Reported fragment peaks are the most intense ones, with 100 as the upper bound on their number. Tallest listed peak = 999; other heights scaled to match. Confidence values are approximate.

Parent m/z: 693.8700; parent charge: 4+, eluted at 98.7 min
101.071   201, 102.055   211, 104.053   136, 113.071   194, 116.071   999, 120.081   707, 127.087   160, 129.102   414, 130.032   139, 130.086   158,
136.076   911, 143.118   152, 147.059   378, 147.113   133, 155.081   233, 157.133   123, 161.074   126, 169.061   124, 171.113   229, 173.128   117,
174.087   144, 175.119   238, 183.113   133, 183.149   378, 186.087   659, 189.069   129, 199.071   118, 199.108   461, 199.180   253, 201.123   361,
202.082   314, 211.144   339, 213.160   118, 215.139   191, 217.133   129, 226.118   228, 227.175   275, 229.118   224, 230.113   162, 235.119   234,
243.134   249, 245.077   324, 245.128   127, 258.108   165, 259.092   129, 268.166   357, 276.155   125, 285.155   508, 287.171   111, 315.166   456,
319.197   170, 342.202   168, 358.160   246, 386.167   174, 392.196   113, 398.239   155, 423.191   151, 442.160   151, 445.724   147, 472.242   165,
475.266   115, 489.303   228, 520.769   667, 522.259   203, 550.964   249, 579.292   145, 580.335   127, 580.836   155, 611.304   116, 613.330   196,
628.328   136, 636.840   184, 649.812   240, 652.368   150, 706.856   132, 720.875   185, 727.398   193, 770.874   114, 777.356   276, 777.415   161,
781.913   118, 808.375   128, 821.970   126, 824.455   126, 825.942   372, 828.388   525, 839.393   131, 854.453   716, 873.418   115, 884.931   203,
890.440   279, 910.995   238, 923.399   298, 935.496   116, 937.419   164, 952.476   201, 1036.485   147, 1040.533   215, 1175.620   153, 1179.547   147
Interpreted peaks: y1 +K at 147.113 | y3 +TA at 319.197 | y5 +GL at 489.303 | y6 +Y at 652.368 | y8 +TA at 824.455 | y13 2+ at 720.875 | y14 2+ +L at 777.415 | y15 2+ +P at 825.942 | y15 3+ at 550.964 | y16 2+ +G at 854.453 | y17 2+ +I at 910.995 | b2 +AN at 186.087 | b3 +V at 285.155 | b4 +L at 398.239 | b7 +YYD at 839.393 | b8 +I at 952.476 | y1-H2O at 129.102 | y1-NH3 at 130.086 | y2-NH3 at 201.123 | b2-NH3 at 169.061 | internal IGP at 268.166 | internal DII at 342.202 | internal YYD at 442.160 | imm E at 102.055 | imm M at 104.053 | imm Y at 136.076
Rank 1: ANVLYYDIIGPLIDKMETAYGLTAK
Confidence: firm, 99%
Modified residues: none
Calculated monoisotopic mass: 2771.4456 Da
Explained intensity: 31%
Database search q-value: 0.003
Taxon: Bacillus subtilis
Measured neutral mass: 2771.451 Da

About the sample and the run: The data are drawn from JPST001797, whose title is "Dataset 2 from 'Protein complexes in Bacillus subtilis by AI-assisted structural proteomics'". Species sampled: Bacillus subtilis subsp. subtilis str. 168. Recorded for this sample: strain: 168; material: cell debris (insoluble fraction); treatment: in-cell crosslinking with DSSO; fraction: SCX 2, SEC 7. For digestion, trypsin was used. MS/MS acquired on Q Exactive HF.